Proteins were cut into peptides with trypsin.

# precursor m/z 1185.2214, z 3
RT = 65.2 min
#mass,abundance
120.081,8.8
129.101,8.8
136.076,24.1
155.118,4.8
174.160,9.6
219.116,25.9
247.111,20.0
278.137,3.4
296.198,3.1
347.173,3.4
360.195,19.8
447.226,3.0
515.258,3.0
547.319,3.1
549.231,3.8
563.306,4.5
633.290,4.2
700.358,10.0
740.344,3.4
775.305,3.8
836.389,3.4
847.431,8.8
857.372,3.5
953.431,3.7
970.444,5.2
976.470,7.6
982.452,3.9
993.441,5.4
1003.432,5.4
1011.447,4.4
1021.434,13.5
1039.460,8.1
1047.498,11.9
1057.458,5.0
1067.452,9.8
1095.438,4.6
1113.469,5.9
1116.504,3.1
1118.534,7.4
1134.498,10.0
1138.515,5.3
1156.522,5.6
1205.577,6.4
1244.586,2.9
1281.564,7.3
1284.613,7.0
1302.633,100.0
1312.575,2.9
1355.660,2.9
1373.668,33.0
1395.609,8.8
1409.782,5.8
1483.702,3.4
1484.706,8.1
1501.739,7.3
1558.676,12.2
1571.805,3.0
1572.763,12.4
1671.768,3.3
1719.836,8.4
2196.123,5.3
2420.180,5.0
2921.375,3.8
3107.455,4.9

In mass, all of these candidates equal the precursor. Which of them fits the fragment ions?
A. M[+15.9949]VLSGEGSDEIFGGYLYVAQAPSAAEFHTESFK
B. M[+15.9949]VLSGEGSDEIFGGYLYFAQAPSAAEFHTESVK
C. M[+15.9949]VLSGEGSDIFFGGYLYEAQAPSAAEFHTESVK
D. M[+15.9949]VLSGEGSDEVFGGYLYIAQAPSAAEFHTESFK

B, namely M[+15.9949]VLSGEGSDEIFGGYLYFAQAPSAAEFHTESVK. b and y ions matched in the spectrum: 14 for A, 24 for B, 17 for C and 7 for D.

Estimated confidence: confident, 99%
Identified fragments:
- 120.08: imm(F)
- 129.10: y1-H2O
- 136.08: imm(Y)
- 219.12: a2
- 247.11: b2
- 296.20: b3-CH4SO
- 347.17: internal FAQ
- 360.20: b3
- 447.23: b4
- 515.26: y9-H2O++
- 563.31: y5
- 633.29: b6
- 700.36: y6
- 847.43: y7
- 976.47: y8
- 1047.50: y9
- 1116.50: b11-H2O
- 1118.53: y10
- 1134.50: b11
- 1205.58: y11
- 1281.56: b12
- 1284.61: y12-H2O
- 1302.63: y12
- 1355.66: y13-H2O
- 1373.67: y13
- 1395.61: b14
- 1483.70: y14-H2O
- 1484.71: y14-NH3
- 1501.74: y14
- 1558.68: b15
- 1572.76: y15
- 1671.77: b16
- 1719.84: y16
- 2420.18: y22
- 2921.38: y27
- 3107.46: y29